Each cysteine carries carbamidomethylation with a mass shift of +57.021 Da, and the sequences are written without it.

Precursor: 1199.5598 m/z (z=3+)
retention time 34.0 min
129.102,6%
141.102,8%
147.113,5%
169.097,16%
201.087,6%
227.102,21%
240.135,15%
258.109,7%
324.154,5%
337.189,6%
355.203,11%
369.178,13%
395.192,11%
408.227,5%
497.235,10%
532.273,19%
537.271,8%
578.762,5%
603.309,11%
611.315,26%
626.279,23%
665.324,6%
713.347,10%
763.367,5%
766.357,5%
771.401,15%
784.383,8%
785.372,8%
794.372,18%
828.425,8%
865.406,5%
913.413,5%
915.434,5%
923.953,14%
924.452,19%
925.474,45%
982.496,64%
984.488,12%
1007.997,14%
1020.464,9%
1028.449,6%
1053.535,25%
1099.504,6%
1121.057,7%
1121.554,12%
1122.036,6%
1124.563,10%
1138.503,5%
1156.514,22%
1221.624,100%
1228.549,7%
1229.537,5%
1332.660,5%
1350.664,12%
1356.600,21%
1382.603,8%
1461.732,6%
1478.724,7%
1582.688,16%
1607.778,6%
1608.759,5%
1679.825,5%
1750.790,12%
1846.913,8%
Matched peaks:
mz,ion
147.113,y(1) +K
532.273,y(6)
603.309,y(7) +A
771.401,y(9) +PA
828.425,y(10) +G
925.474,y(11) +P
982.496,y(12) +G
1053.535,y(13) +A
1124.563,y(14) +A
1221.624,y(15) +P
611.315,y(15)^2+
1350.664,y(16) +E
1478.724,y(17) +Q
1607.778,y(18) +E
1846.913,y(21) +PAA
923.953,y(21)^2+
1007.997,y(23)^2+ +PA
1121.057,y(25)^2+ +PE
201.087,b(2) +AE
785.372,b(7)
913.413,b(9) +GA
1099.504,b(11) +AD
1228.549,b(12) +E
1356.600,b(13) +Q
1582.688,b(15) +PE
1750.790,b(17) +PA
129.102,y(1)-18
1332.660,y(16)-18
915.434,y(21)-17^2+
537.271,b(5)-18
141.102,internal PA-28
169.097,internal PA
227.102,internal EP
240.135,internal APA
258.109,internal EQ
324.154,internal PEP
337.189,internal PAPA
369.178,internal PAAE
395.192,internal PEPA
408.227,internal PAPAA
497.235,internal PAAEQ
626.279,internal PAAEQE
924.452,y(21)^2+ M+1
1121.554,y(25)^2+ M+1
Peptide: AEPEKTEGAADEQPEPAPAAEQEPAAGPGPAAGGEAAK - 99%
PTMs: none
Share of listed intensity explained: 80%
Source protein: Brain abundant membrane attached signal protein 1 (BASP1, A0A5F9CFU9)
Species: Oryctolagus cuniculus
Measured neutral mass: 3595.658 Da

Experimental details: Sample source (organism): Oryctolagus cuniculus. Sample details: material: brain-derived extracellular vesicles. Proteins were digested with trypsin. Mass spectrometer used: Orbitrap Exploris 240.